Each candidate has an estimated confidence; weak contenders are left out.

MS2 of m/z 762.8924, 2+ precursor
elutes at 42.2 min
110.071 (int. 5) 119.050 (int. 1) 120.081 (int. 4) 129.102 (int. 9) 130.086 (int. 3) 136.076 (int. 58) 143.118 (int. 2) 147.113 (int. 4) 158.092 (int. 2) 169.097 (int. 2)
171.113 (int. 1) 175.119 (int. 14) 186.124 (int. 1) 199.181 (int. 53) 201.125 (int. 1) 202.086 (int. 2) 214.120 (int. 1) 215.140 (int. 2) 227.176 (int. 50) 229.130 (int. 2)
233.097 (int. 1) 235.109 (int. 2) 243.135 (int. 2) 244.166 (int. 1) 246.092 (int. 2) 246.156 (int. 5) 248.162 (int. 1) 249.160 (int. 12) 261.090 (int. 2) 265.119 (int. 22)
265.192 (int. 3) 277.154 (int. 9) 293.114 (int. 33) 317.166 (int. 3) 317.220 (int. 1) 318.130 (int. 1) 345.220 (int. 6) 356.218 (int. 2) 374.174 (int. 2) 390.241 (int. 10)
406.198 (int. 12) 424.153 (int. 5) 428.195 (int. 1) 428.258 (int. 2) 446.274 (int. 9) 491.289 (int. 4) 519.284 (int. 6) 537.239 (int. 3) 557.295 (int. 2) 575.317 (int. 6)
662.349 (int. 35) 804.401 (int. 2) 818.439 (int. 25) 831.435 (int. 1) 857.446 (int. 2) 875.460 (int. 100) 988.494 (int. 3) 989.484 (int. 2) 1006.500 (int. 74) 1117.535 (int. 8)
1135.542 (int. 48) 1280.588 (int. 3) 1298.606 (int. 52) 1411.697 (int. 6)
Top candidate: ILYEMGGVSETVAR - 99%
Modified residues: none
Error: +3.2 ppm
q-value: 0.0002
Precursor neutral mass: 1523.770 Da
Marked peaks: 175.119: y1; 246.156: y2; 446.274: y4; 575.317: y5; 662.349: y6; 818.439: y8; 875.460: y9; 1006.500: y10; 1135.542: y11; 1298.606: y12; 1411.697: y13; 227.176: b2; 390.241: b3; 519.284: b4; 158.092: y1-NH3; 229.130: y2-NH3; 428.258: y4-H2O; 857.446: y9-H2O; 988.494: y10-H2O; 1117.535: y11-H2O; 1280.588: y12-H2O; 199.181: a2; 491.289: a4; 143.118: internal VA-CO; 171.113: internal VA; 201.125: internal TV; 214.120: internal GGV; 233.097: internal EM-CO; 246.092: internal MGG; 249.160: internal LY-CO; 261.090: internal EM; 265.119: internal YE-CO; 277.154: internal LY; 293.114: internal YE; 318.130: internal SET; 406.198: internal LYE; 424.153: internal YEM; 537.239: internal LYEM; 136.076: imm(Y)

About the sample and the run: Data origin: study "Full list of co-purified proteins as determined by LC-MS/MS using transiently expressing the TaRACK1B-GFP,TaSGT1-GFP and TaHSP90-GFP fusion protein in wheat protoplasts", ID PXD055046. Species sampled: Triticum aestivum. The sample: material: protoplasts; genotype: transient expression of TaSGT1-GFP; treatment: bait TaSGT1-GFP; time: 16 h after transfection; extract: immunoprecipitation eluate. The digestion used trypsin. The experiment used HCD for fragmentation.